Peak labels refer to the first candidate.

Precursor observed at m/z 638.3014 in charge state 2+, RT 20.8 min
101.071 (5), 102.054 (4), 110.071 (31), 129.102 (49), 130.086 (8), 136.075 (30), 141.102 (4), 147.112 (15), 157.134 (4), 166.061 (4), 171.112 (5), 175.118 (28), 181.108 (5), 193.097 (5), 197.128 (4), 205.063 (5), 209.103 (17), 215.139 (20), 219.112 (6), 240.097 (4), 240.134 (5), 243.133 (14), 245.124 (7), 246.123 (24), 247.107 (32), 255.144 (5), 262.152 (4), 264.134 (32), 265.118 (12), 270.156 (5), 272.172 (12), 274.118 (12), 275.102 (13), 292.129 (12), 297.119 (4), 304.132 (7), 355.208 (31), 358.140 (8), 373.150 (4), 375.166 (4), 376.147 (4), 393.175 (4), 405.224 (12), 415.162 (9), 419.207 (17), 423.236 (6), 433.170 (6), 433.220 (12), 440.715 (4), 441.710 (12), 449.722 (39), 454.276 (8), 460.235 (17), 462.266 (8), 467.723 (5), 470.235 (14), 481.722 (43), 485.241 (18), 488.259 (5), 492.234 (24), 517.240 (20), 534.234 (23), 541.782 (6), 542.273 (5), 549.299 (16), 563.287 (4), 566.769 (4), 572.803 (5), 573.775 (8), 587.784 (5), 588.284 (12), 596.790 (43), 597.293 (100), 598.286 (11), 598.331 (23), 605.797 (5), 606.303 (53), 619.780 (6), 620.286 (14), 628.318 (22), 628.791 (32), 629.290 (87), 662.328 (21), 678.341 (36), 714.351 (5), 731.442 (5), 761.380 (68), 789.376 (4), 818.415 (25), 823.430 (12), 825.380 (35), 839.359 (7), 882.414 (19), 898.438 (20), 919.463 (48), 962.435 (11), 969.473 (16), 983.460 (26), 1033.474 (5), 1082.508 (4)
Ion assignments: y1 +R 175.118, y2 +S 262.152, y4 +SI 462.266, y5 +S 549.299, y6 +E 678.341, y7 +M[Oxidation] 825.380, y8 +H 962.435, y8++ 481.722, y9 +A 1033.474, y9++ 517.240, b2 +EL 243.133, y2-NH3 245.124, y7-CH4SO 761.380, y8-CH4SO 898.438, y8-CH4SO++ 449.722, y9-CH4SO 969.473, y9-CH4SO++ 485.241, b4-H2O 433.220, a1 102.054, a2 215.139, parent-CH4SO++ 606.303, H immonium 110.071
Hits: {"ELAHM[Oxidation]ESSISR": 0.99}
Molecular formula: C51H86N16O20S
Calculated monoisotopic mass: 1274.5925 Da
Precursor mass error: -3.3 ppm
Explained intensity: 31%
Neutral mass: 1274.588 Da
Residues whose order the peaks leave open: E1-L2, S8-I9
Looks chimeric with: QYTGYKDM[Oxidation]PR/2 at m/z 637.80, with y2 272.172, b2 292.129, b3 393.175, y3 419.207, y4 534.234, y5 662.328, y7 882.414, y8 983.460

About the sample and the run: The specimen is from Prevotella intermedia ATCC 25611 = DSM 20706. Sample details: strain: ATCC 25611; medium: brain-heart infusion and tryptic soy broth with hemin, vitamin K and cysteine; time: 24 h growth. The proteins underwent trypsin digestion. Instrument for these spectra: Orbitrap Fusion Lumos.